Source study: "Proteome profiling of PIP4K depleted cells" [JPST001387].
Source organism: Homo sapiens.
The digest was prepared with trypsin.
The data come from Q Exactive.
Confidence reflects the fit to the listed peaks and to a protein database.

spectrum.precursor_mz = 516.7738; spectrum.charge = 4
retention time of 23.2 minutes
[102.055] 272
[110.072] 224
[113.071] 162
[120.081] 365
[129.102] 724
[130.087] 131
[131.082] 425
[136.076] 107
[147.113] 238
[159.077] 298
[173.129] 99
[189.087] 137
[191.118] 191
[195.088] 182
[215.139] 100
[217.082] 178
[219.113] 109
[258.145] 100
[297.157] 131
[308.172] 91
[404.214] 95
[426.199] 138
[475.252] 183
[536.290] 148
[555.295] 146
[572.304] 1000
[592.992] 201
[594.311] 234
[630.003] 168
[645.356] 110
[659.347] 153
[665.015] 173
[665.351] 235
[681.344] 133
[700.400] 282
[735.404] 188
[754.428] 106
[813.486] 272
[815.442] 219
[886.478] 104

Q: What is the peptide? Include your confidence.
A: ASELGHSLNENVLKPAQEK (prob. 99%)

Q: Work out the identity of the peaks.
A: y5 572.304 | y1-H2O 129.102 | a2 131.082 | b2 159.077 | y6 700.400 | imm(E) 102.055 | y7 813.486 | y1 147.113 | y18³⁺ M+1 665.351 | imm(H) 110.072 | y16³⁺ 592.992 | y13²⁺ 735.404 | y4 475.252 | internal GH 195.088 | internal SE 217.082 | y18³⁺ 665.015 | y14³⁺ 536.290 | y15³⁺ 555.295 | internal PAQE 426.199 | internal SE-CO 189.087 | internal PAQ 297.157 | y1-NH3 130.087 | y2-H2O 258.145 | y3 404.214 | internal LGH 308.172

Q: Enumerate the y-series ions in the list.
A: y1, y3, y4, y5, y6, y7, y13, y14, y15, y16 and y18.

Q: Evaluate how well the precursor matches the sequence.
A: The calculated m/z is 516.7735, so the error is +0.7 ppm.

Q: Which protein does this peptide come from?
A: ADP-ribosylation factor GTPase-activating protein 1 (ARFGAP1, Q8N6T3), residues 240 to 258.